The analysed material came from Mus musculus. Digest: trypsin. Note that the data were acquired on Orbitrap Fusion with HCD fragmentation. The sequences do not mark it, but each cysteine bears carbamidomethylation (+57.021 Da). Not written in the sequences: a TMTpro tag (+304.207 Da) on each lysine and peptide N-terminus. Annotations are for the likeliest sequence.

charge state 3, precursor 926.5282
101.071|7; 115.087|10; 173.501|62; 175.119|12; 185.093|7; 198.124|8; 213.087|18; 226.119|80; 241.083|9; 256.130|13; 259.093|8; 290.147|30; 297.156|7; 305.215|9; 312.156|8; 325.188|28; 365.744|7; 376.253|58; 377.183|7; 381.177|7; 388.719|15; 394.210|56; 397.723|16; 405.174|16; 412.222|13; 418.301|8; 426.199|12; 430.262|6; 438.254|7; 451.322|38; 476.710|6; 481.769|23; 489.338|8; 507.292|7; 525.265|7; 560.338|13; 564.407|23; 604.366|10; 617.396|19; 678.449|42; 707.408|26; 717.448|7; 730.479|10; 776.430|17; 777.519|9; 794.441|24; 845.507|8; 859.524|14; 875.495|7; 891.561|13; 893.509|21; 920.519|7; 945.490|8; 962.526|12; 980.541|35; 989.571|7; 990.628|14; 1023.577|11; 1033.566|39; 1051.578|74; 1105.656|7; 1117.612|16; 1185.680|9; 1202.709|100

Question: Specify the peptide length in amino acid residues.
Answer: It contains 21 residues.

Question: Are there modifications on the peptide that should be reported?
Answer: No reportable modification.

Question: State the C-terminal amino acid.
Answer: It is lysine (K).

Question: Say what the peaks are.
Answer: 101.071 (immonium Q), 185.093 (internal PS), 198.124 (internal PQ-CO), 213.087 (internal PD), 226.119 (internal PQ), 256.130 (internal SAP), 297.156 (internal APQ), 305.215 (cleaved tag), 312.156 (internal PDV), 325.188 (internal PQV), 376.253 (b1+), 412.222 (internal PQVS), 426.199 (internal PDVN), 451.322 (y1+), 525.265 (internal PDVNV), 560.338 (b3+), 564.407 (y2+), 678.449 (y3+), 707.408 (b4+), 776.430 (b5-H2O+), 777.519 (y4+), 794.441 (b5+), 875.495 (b6-H2O+), 891.561 (y5+), 893.509 (b6+), 920.519 (parent-H2O+++), 962.526 (b7-H2O+), 980.541 (b7+), 990.628 (y6+), 1023.577 (a8+), 1033.566 (b8-H2O+), 1051.578 (b8+), 1105.656 (y7+), 1185.680 (y8-NH3+), 1202.709 (y8+)

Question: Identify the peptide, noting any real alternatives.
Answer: APSFSVSAPQVSIPDVNVNLK - 99%